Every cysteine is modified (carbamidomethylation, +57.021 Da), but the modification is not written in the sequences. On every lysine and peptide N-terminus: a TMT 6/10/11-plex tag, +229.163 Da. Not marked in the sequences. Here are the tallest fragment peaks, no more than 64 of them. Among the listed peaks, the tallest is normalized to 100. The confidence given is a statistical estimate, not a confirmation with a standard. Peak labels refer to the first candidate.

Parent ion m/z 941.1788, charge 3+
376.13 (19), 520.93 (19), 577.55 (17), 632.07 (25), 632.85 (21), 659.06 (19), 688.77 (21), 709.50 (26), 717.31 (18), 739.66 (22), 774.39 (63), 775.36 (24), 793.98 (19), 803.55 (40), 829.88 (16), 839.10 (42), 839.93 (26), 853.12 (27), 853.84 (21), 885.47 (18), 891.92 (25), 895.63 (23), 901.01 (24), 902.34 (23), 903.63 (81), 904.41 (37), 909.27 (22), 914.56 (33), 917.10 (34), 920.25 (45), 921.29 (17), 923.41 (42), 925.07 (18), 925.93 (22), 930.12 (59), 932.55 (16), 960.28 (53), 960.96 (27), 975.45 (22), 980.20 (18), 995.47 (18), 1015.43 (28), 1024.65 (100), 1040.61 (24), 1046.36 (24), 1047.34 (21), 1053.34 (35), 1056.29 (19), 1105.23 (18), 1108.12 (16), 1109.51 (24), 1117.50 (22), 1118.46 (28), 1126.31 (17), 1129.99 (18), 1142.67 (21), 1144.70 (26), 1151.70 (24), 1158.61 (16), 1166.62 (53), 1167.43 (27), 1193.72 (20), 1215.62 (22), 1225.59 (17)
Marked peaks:
376.13 → y(1)
688.77 → b(9)(2+)
717.31 → y(4)
739.66 → b(10)(2+)
774.39 → y(5)
775.36 → y(5) iso1
803.55 → b(11)(2+)
839.10 → b(12)(2+)
885.47 → y(6)-NH3
902.34 → y(6)
903.63 → b(13)(2+)
960.28 → b(14)(2+)
1046.36 → y(16)(2+)
1109.51 → b(17)(2+)
1144.70 → y(8) or y(18)-H2O(2+)
1215.62 → y(9)
Matches: {"ERDVYEELLTQAEIQGNINK via the M+1 peak": "fairly confident, 85%"}
Modified residues: only the fixed ones | Matched intensity: 29% | Bonds covered: 11 of 19 | Precursor neutral mass: 2820.515 Da (M+1 peak) | Order not shown by the fragments: E1-V4, Y5-L9, I18-N19

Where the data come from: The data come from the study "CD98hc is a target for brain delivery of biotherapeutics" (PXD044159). Species of origin: Homo sapiens. The digest was prepared with trypsin. Tandem mass spectra were obtained on Orbitrap Fusion by means of CID fragmentation. Fragment m/z values are accurate only to about 0.5.